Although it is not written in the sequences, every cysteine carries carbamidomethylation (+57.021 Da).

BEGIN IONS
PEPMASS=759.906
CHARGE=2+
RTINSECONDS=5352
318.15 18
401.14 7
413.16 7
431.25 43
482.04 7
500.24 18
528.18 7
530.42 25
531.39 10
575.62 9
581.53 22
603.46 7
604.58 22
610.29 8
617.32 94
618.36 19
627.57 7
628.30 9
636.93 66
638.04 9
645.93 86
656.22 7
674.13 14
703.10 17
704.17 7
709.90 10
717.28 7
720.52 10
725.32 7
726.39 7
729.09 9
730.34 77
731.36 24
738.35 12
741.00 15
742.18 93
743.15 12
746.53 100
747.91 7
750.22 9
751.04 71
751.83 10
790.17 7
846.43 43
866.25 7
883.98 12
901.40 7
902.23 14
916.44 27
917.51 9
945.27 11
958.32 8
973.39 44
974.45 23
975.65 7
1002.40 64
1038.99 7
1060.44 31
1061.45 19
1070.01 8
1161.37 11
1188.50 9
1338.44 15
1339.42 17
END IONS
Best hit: LDETSGWLSVLHR(+6) (confidence 99%)
PTMs: a heavy SILAC label on R13; Elemental formula: C61[13C]6H105N19O21; Monoisotopic mass: 1517.7934 Da; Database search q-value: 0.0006; Source protein: Protocadherin 7 (Pcdh7, A0A0A6YY83); Location: 360-372; Neutral mass: 1517.797 Da
Peaks accounted for:
  318.15 y2
  413.16 y3-H2O
  431.25 y3
  528.18 b5-H2O
  530.42 y4
  531.39 y4 isotope
  581.53 y10++
  617.32 y5
  618.36 y5 isotope
  636.93 y11-H2O++
  645.93 y11++
  730.34 y6
  731.36 y6 isotope
  751.04 precursor-H2O++
  902.23 b8
  916.44 y7
  917.51 y7 isotope
  973.39 y8
  974.45 y8 isotope
  1060.44 y9
  1061.45 y9 isotope
  1161.37 y10
  1338.44 b12

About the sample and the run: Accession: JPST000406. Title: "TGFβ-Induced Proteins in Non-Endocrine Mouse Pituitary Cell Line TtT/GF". The biological source of the sample is Mus musculus. Experimental condition: strain: TtT/GF; material: cultured cells; silac mix: vehicle (light) and SB431542 TGFβ receptor I inhibitor (heavy); fraction: fraction 9. The peptides result from digestion with trypsin. Instrument of acquisition: LTQ Orbitrap. Expect fragment mass errors of up to 0.5 m/z.